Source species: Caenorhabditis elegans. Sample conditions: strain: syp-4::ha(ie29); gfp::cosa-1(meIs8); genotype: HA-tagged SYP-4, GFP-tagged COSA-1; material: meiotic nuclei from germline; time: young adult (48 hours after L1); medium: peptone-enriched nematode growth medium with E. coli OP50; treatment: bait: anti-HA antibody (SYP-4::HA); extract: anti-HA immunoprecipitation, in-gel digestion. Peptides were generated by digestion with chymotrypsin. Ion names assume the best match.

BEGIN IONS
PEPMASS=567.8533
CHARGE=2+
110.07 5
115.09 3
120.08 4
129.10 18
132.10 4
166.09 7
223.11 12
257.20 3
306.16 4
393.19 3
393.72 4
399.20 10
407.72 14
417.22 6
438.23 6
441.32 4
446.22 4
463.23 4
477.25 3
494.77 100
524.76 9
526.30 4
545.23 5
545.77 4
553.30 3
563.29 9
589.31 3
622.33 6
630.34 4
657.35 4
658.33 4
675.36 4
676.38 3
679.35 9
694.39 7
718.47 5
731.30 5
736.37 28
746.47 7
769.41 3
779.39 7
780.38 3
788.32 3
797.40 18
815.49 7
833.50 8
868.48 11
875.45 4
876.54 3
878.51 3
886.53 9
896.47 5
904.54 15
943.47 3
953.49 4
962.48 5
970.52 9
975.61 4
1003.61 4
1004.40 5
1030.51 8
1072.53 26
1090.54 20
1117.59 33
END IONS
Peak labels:
y1	132.10
y5	526.30
y7	694.39
y9	878.51
b2	257.20
b4	441.32
b7	746.47
b8	833.50
b9	904.54
b10	1003.61
y7-H2O	676.38
b8-H2O	815.49
b9-H2O	886.53
a7	718.47
a9	876.54
a10	975.61
imm(H)	110.07
Proposed sequence: KKALPAHSAVL
Match confidence: 90%
Next best: none close
Theoretical neutral mass: 1133.6921 Da
Backbone bonds with an ion: 7 of 10
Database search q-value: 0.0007